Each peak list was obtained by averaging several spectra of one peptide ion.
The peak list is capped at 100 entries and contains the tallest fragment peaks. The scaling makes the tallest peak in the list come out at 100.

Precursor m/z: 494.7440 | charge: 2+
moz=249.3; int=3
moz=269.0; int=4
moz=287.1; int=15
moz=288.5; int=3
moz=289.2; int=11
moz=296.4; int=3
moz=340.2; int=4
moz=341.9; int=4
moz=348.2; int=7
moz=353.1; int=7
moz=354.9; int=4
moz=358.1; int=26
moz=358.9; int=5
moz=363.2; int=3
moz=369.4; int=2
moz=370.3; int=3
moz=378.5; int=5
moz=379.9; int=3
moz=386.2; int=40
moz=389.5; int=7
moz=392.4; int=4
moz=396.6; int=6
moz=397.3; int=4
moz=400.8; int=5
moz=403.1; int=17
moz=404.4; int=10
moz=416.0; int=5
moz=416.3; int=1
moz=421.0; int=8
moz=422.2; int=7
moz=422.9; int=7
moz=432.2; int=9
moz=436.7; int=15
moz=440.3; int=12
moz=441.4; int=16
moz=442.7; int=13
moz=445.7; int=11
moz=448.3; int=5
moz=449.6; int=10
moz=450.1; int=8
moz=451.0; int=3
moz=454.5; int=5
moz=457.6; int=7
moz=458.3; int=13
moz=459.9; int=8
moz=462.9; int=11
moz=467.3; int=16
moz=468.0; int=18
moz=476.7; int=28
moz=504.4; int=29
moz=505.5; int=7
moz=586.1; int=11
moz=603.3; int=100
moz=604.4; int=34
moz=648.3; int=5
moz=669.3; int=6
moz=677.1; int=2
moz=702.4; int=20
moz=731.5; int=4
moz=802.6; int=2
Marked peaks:
| m/z | ion |
|---|---|
| 269.0 | b3-H2O |
| 287.1 | b3 |
| 289.2 | y3 |
| 358.1 | a4 |
| 386.2 | b4 |
| 403.1 | y4 |
| 467.3 | b5-H2O |
| 504.4 | y5 |
| 505.5 | y5 M+1 |
| 603.3 | y6 |
| 604.4 | y6 M+1 |
| 702.4 | y7 |
Suggested sequence: DGNVVTNGGR - 0.99
Modifications: none
Elemental formula: C38H65N15O16
Calculated monoisotopic mass: 987.4734 Da
Intensity explained: 48%
Cleavages seen: 5 of 9
Source protein: Bifunctional purine biosynthetic protein ADE1 (ade1, P20772)
Residues the ladder does not order: D1-N3, G8-R10

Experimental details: The sample material stems from Schizosaccharomyces pombe. The experiment used CID for fragmentation. Fragment tolerance: 0.5 m/z.